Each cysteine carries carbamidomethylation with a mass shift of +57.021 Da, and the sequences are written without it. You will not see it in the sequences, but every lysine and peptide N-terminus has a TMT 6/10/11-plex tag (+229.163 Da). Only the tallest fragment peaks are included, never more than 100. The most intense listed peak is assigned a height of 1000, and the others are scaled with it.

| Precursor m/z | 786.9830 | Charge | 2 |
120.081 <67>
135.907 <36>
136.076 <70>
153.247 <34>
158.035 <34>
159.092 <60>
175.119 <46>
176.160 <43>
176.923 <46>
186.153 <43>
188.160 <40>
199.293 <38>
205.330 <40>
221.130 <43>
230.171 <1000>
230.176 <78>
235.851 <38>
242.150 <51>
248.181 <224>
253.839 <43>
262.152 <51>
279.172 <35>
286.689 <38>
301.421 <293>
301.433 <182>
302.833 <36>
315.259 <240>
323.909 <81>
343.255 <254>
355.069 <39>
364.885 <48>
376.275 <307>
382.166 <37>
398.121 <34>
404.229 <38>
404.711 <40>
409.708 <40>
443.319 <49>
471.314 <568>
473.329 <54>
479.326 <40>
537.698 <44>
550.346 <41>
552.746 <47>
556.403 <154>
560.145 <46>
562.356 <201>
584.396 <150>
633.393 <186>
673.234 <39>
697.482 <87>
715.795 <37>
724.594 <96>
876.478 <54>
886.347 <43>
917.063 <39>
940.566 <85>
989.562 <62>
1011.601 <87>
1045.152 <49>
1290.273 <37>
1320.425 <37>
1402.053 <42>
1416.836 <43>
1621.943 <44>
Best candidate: LQILNEAWK - 99%
PTMs: only the fixed ones | Molecular formula: C68[13C]8H123N15[15N]2O18 | Precursor error: +4.7 ppm | Cleavages seen: 7 of 8 | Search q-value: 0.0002 | Source protein: VPS35 endosomal protein-sorting factor-like (Vps35l, Q8BWQ6) | Organism: Mus musculus | Order not fixed by the main ion series: N5-E6
Matched peaks: 230.171 whole tag; 471.314 b_2; 376.275 y_1; 343.255 b_1; 315.259 a_1; 562.356 y_2; 633.393 y_3; 556.403 a_3; 584.396 b_3; 697.482 b_4; 1011.601 b_7; 940.566 b_6; 989.562 y_6; 159.092 immonium W; 876.478 y_5; 242.150 internal QI; 443.319 a_2

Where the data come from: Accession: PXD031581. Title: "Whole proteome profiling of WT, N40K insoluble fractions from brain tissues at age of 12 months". Material from Mus musculus was analysed. Recorded for this sample: run type: fraction series; material: hippocampus; time: 12 months of age; extract: RIPA-insoluble fraction (8 M urea, 2% SDS); tmt mix: wild type and N40K transgenic; fraction: 35. Enzyme used for proteolysis: trypsin. Spectra were recorded on Q Exactive HF using HCD fragmentation.